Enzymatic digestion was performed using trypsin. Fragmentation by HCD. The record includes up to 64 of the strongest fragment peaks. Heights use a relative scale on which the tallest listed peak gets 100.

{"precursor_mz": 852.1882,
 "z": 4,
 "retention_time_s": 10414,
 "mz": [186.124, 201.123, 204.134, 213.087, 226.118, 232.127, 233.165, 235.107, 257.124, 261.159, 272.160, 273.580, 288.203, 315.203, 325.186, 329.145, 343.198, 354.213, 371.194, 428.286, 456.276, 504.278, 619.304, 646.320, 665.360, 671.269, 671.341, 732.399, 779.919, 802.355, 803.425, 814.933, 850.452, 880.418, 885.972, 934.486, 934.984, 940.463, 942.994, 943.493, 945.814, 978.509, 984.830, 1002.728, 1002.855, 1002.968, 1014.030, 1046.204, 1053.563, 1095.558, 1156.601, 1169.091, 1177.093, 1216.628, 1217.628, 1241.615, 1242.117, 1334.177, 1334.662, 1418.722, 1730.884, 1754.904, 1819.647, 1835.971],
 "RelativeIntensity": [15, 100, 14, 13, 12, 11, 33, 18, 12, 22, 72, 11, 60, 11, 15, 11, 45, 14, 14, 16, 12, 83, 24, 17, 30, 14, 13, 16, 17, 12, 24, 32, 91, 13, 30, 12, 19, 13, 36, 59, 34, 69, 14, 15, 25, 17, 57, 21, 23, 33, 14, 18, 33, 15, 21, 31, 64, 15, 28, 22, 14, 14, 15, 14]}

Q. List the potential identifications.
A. SLAAIDPAGKEYYAANAAALDRELQALDSEIR
Conf.: 99%

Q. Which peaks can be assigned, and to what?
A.
int(GK): 186.124
b2: 201.123
int(DP): 213.087
int(PAG): 226.118
int(YA): 235.107
int(AAN): 257.124
b3: 272.160
y2: 288.203
a4: 315.203
b4-H2O: 325.186
b4: 343.198
int(PAGK): 354.213
int(ELQ): 371.194
y4: 504.278
y5: 619.304
int(PAGKEY): 646.320
y11^2: 665.360
y7: 803.425
y14^2: 814.933
y15^2: 850.452
y16^2: 885.972
y17-NH3^2: 934.486
y17-NH3^2 13C: 934.984
y17^2: 942.994
y17^2 13C: 943.493
y26^3: 945.814
y18^2: 978.509
y19^2: 1014.030
b11: 1053.563
y20^2: 1095.558
y21^2: 1177.093
b12: 1216.628
b12 13C: 1217.628
y22^2: 1241.615
y22^2 13C: 1242.117
y24^2: 1334.177

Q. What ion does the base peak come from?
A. That's b2 at m/z 201.123, in other words the first 2 residues (SL), charge 1+.

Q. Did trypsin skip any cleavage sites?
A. The chain stayed uncut after K10 and R22, which makes 2.

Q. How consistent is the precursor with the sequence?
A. The m/z calculates to 852.1876, so the error is +0.7 ppm.

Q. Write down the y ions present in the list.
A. y2, y4, y5, y7, y11, y14, y15, y16, y17, y18, y19, y20, y21, y22, y24 and y26.